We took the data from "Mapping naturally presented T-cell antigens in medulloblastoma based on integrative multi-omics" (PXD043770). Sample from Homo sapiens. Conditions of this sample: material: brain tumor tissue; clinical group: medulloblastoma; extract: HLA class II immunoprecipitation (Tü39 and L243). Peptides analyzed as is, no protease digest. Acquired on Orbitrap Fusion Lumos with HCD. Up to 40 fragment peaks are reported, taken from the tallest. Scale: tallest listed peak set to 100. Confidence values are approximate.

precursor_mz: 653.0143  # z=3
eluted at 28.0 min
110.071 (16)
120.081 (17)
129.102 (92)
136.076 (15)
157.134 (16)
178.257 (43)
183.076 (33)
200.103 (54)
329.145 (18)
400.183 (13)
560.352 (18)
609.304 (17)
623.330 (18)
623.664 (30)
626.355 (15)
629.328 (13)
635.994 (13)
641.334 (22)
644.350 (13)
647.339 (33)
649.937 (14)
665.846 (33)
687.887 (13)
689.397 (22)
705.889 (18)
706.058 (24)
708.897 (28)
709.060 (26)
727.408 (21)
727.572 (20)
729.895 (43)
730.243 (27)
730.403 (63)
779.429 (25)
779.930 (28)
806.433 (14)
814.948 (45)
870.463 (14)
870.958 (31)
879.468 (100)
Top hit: AQEAVKLYNNHEIRSGK 99%
PTMs: none
Elemental formula: C84H137N27O27
Precursor mass error: +1.7 ppm
Explained intensity: 65%
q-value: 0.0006
Protein match: Heterogeneous nuclear ribonucleoprotein Q (SYNCRIP, O60506)
Organism: Homo sapiens
Order not shown by the fragments: A1-Q2, Y8-H11, I13-K17
Identified fragments:
mz,ion
110.07,H immonium
129.10,y1-H2O
136.08,Y immonium
183.08,b2-NH3
200.10,b2
329.15,b3
400.18,b4
560.35,y5
609.30,y10++
647.34,parent-NH3+++
665.85,y11++
689.40,y6
729.90,y12++
730.40,y12++ 13C
779.43,y13++
779.93,y13++ 13C
806.43,y14-NH3++
814.95,y14++
870.46,y15-H2O++
870.96,y15-NH3++
879.47,y15++